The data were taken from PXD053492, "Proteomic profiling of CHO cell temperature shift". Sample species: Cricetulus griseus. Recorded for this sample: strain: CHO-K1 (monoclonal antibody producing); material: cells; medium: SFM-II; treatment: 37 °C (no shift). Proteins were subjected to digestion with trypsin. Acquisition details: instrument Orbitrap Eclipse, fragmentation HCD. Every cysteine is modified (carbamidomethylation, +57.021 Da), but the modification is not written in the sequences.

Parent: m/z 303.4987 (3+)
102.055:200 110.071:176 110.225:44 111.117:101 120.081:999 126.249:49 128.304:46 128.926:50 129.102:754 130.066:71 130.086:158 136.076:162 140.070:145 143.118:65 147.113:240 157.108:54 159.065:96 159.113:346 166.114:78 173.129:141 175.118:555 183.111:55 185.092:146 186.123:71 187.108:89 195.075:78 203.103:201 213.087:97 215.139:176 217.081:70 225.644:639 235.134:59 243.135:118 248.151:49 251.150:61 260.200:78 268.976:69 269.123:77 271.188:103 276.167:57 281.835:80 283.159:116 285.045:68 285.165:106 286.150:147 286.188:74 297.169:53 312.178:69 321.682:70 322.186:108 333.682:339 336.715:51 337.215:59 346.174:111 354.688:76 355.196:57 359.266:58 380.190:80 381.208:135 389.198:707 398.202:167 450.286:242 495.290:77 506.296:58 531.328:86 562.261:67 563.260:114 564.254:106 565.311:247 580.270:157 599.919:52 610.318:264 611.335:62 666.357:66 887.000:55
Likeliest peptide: LETDFKR
ID confidence: 0.99
PTMs: none
Formula: C40H65N11O13
Mass error: -2.3 ppm
Cleavages seen: 5 of 6
From protein: Vesicle transport through interaction with t-SNAREs homolog 1A isoform X1 (Vti1a, A0A9J7JKK0)
Residues: 84-90
Organism: Cricetulus griseus
Order not shown by the fragments: F5-K6
Ions assigned:
102.055	immonium E
120.081	immonium F
157.108	y(1)-H2O
175.118	y(1)
215.139	a(2)
225.644	y(3)(2+)
243.135	b(2)
283.159	y(4)(2+)
286.188	y(2)-NH3
333.682	y(5)(2+)
389.198	y(6)-H2O(2+)
398.202	y(6)(2+)
450.286	y(3)
565.311	y(4)
666.357	y(5)